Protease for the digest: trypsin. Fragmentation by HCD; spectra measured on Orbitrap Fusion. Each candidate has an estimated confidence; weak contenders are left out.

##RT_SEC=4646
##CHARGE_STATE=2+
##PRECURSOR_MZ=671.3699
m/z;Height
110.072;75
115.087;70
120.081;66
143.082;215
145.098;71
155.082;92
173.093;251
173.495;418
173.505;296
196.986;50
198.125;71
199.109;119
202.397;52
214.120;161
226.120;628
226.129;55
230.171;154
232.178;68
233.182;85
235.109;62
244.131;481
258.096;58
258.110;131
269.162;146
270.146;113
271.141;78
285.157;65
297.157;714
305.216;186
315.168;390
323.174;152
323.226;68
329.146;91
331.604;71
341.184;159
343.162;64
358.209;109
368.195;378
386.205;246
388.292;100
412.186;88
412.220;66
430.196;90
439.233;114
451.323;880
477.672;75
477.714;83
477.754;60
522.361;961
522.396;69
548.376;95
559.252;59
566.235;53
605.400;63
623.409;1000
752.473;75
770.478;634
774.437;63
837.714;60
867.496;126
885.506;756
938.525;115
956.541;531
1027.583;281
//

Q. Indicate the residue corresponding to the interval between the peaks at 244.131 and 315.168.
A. The gap comes to 71.037. The residue that fits is alanine (A), residue mass 71.037.

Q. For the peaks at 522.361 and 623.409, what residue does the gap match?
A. Observed difference: 101.048. Matching residue: threonine (T). Residue mass: 101.048.

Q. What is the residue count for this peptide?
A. Its length is 11 residues.

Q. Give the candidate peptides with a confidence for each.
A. AATAAADFTAK(tmtpro)
Est. probability: 0.99

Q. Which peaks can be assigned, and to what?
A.
y3	623.409
y2	522.361
y1	451.323
y5	885.506
b4-18	297.157
y4	770.478
b3-18	226.120
y6	956.541
b3	244.131
b4	315.168
b5-18	368.195
y7	1027.583
AT internal	173.093
b5	386.205
b2	143.082
whole tag	305.216
AAA internal	214.120
AAD internal	258.110
y5-18	867.496
y6-18	938.525
b6-18	439.233
a5	358.209
AT-18 internal	155.082
AAAD internal	329.146
y4-18	752.473
AT-28 internal	145.098
a2	115.087
imm(F)	120.081
y3-18	605.400

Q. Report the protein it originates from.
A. Serine-threonine kinase receptor-associated protein (Strap, Q9Z1Z2), residues 74 to 84.

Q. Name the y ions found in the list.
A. y1, y2, y3, y4, y5, y6 and y7.

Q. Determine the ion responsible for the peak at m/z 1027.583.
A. What appears at m/z 1027.583 is y7, namely the last 7 residues (AADFTAK), charge 1+.

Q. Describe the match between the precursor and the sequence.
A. Theory gives m/z 671.3703; the error is then -0.6 ppm.